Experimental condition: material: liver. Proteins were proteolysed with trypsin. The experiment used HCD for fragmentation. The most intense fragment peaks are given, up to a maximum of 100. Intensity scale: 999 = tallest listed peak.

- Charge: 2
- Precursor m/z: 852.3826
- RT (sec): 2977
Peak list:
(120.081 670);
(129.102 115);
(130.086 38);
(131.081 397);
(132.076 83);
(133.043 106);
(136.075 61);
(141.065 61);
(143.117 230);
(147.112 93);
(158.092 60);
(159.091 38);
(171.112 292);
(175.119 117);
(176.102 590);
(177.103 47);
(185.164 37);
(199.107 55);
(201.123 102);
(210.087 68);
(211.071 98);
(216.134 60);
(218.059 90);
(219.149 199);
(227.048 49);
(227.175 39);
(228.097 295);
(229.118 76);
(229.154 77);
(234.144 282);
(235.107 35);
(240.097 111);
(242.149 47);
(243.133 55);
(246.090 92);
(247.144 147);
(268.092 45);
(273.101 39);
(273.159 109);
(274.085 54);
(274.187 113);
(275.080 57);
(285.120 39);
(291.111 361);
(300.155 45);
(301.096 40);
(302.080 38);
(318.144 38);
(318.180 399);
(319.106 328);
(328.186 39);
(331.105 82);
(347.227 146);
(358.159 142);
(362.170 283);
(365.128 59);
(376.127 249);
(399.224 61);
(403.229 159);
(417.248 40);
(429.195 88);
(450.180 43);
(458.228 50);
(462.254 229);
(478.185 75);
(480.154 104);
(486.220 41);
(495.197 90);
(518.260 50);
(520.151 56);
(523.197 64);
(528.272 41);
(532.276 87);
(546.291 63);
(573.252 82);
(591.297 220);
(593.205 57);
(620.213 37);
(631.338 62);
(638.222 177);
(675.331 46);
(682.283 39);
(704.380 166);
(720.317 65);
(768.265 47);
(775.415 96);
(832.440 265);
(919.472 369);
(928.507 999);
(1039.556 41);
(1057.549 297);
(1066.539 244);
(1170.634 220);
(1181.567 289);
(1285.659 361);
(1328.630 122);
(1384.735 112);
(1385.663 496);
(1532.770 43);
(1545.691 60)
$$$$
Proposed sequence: (cam)-TC(cam)GFDFSGALEDISK - 80%; alternatively something else - 20%
Measured neutral mass: 1702.751 Da
Fragment ions: F immonium 120.081, y1-H2O+ 129.102, y1-NH3+ 130.086, a1+ 131.081, C(cam) immonium 133.043, y1+ 147.112, y2-H2O+ 216.134, y2+ 234.144, GAL internal 242.149, a2+ 291.111, b2-H2O+ 301.096, b2+ 319.106, y3+ 347.227, LED internal 358.159, C(cam)GF internal 365.128, b3+ 376.127, ALED internal 429.195, y4+ 462.254, C(cam)GFD internal 480.154, a4+ 495.197, b4+ 523.197, y5+ 591.297, b5-H2O+ 620.213, b5+ 638.222, y6+ 704.380, y7+ 775.415, y8+ 832.440, y9+ 919.472, y10+ 1066.539, y11+ 1181.567, y12+ 1328.630, y13+ 1385.663, y14+ 1545.691